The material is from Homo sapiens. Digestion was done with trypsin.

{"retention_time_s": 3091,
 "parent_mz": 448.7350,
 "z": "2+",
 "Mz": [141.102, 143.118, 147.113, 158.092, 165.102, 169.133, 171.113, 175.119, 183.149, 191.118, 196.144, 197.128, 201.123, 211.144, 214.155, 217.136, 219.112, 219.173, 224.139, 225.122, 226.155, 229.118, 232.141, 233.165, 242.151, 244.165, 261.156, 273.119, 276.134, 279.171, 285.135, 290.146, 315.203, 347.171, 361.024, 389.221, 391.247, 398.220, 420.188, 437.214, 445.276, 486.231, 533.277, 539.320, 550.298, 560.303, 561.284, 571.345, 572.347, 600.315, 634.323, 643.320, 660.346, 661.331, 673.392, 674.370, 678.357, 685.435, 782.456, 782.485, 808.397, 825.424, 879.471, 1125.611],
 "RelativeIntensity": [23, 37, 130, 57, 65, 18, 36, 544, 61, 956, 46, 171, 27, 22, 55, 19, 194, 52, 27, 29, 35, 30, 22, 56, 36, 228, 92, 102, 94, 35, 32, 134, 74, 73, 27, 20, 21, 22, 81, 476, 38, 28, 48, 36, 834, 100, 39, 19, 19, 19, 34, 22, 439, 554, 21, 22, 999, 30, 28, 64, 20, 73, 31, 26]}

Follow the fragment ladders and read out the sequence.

Neutral precursor mass: 895.455 Da, from m/z 448.7350 at charge 2+.

In the y series, reading runs from the C-terminus and begins at water plus a proton (19.018):
y1 175.119: +156.101 = R
y2 290.146: +115.027 = D
y3 437.214: +147.068 = F
y4 550.298: +113.084 = L/I
y5 678.357: +128.059 = Q
y6 825.424: +147.067 = F
From the end of the y ladder to the whole peptide (MH+): 71.04 = A

b ladder, starting at 1.007 for a proton, read from the N-terminus:
b2 219.112: +218.105 = a gap that could be A + F
b3 347.171: +128.059 = Q

AFQLFDR matches; calculated mass 895.455 Da. Note that the steps do not separate L from I.

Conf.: 0.99
Peak identities: 158.092 y(1)-NH3; 175.119 y(1); 191.118 a(2); 214.155 internal QL-CO; 219.112 b(2); 242.151 internal QL; 273.119 y(2)-NH3; 276.134 internal FQ; 290.146 y(2); 347.171 b(3); 420.188 y(3)-NH3; 437.214 y(3); 550.298 y(4); 660.346 y(5)-H2O; 661.331 y(5)-NH3; 678.357 y(5); 808.397 y(6)-NH3; 825.424 y(6)